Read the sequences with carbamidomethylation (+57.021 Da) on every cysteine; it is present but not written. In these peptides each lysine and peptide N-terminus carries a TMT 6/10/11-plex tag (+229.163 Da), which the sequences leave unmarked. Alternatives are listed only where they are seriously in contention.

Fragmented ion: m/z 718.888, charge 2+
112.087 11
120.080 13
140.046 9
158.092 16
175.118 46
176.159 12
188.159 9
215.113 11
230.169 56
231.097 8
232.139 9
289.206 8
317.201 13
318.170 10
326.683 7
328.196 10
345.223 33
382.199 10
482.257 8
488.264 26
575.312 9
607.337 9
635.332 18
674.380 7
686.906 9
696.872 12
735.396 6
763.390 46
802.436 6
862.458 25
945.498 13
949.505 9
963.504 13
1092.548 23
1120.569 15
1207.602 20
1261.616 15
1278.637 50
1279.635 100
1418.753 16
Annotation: [(175.12, "y1 +R"), (232.14, "y2 +G"), (345.22, "y3 +L"), (575.31, "y5 +TE"), (674.38, "y6 +V"), (802.44, "y7 +Q"), (949.51, "y8 +F"), (1120.57, "y10 +GN"), (317.20, "b1 +S"), (488.26, "b3 +GN"), (635.33, "b4 +F"), (763.39, "b5 +Q"), (862.46, "b6 +V"), (963.50, "b7 +T"), (1092.55, "b8 +E"), (158.09, "y1-NH3"), (215.11, "y2-NH3"), (328.20, "y3-NH3"), (945.50, "b7-H2O"), (289.21, "a1"), (607.34, "a4"), (735.40, "a5"), (231.10, "int(TE)"), (112.09, "imm(R-NH3)"), (120.08, "imm(F)"), (230.17, "intact tag")]
Putative peptide: SGNFQVTELGR
Assignment confidence: secure, 99%
Next best: none in contention
Intensity explained: 61%
Bond coverage: 9 of 10
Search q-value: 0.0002
Protein: U5 small nuclear ribonucleoprotein 200 kDa helicase (NEMVEDRAFT_v1g158557, A7RH22)
Protein's organism: Nematostella vectensis
Precursor neutral mass: 1435.761 Da

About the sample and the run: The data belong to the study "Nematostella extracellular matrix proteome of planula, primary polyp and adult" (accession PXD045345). The sample was taken from Nematostella vectensis. Conditions of this sample: material: decellularized mesoglea (extracellular matrix). The peptides result from digestion with trypsin. Instrument = Q Exactive.